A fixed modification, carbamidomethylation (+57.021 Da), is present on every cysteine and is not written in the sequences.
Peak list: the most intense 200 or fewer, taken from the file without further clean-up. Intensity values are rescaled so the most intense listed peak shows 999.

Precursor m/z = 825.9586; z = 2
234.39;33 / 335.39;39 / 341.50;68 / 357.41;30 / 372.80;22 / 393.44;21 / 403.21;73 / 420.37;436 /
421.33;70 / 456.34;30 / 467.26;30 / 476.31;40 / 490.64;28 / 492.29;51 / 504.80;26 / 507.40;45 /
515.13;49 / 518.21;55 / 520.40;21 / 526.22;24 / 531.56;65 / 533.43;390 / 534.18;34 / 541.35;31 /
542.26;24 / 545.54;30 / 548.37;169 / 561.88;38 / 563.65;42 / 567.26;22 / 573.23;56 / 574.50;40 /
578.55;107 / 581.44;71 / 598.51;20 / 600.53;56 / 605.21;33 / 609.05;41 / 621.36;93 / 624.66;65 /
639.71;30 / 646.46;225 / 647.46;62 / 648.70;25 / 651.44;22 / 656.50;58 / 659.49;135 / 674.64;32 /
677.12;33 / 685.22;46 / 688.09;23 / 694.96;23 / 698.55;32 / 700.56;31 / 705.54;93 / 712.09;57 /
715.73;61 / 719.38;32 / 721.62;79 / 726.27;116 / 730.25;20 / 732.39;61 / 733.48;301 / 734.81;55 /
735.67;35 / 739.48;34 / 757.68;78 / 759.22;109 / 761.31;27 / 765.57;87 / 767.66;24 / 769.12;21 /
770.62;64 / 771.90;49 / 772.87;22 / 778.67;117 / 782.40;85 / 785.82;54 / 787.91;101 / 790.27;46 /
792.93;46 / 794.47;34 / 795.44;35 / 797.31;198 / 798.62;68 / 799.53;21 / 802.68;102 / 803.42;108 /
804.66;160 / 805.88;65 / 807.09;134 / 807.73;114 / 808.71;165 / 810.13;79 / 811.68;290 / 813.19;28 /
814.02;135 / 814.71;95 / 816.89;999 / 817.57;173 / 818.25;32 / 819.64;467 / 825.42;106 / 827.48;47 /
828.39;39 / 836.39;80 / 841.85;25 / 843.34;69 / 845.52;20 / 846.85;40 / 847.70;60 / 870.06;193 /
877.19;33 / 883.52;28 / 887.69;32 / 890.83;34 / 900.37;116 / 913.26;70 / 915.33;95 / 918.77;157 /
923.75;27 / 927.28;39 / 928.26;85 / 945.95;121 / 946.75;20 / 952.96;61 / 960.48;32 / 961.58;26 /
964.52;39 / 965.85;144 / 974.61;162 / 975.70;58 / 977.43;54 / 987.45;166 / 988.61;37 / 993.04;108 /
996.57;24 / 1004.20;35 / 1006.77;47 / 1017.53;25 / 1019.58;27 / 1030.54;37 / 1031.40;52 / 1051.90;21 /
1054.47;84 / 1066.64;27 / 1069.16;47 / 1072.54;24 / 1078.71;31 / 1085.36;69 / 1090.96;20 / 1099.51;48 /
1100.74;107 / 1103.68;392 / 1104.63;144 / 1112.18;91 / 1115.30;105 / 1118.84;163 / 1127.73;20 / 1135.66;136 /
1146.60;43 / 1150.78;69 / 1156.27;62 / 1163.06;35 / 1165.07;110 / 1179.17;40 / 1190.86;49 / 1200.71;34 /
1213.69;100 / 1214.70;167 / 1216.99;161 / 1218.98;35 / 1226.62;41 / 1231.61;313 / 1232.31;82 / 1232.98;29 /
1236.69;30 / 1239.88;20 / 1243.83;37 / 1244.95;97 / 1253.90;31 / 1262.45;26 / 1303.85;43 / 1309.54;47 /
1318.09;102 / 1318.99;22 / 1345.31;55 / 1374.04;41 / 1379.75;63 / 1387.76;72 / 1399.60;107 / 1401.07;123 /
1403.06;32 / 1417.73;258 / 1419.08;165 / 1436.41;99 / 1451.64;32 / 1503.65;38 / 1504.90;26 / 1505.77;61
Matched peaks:
420.37 → y3
533.43 → y4
646.46 → y5
733.48 → y6
974.61 → y8
1103.68 → y9
1216.99 → y10
548.37 → b5
1118.84 → b10
1231.61 → b11
1417.73 → b12
1504.90 → b13
987.45 → b9-H2O
1100.74 → b10-H2O
1213.69 → b11-H2O
1214.70 → b11-NH3
520.40 → a5
659.49 → b6-H2O or y11^2
816.89 → prec-H2O^2
421.33 → y3 iso1
647.46 → y5 iso1
975.70 → y8 iso1
1104.63 → y9 iso1
Call: YGLTLEQLSLLWSK (confidence 99%)
Modifications: none
Calculated monoisotopic mass: 1649.9029 Da
Matched intensity: 31%
Bond coverage: 9 of 13
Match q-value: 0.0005
Precursor neutral mass: 1649.903 Da
Stretches of unproven order: Y1-T4, Q7-L8

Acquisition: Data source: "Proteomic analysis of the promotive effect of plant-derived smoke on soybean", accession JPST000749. Experimental condition: organism: Glycine max (soybean). Protease used: trypsin. The mass spectrometer used for acquisition was LTQ Orbitrap. The fragment scans are low resolution (about ±0.5 m/z).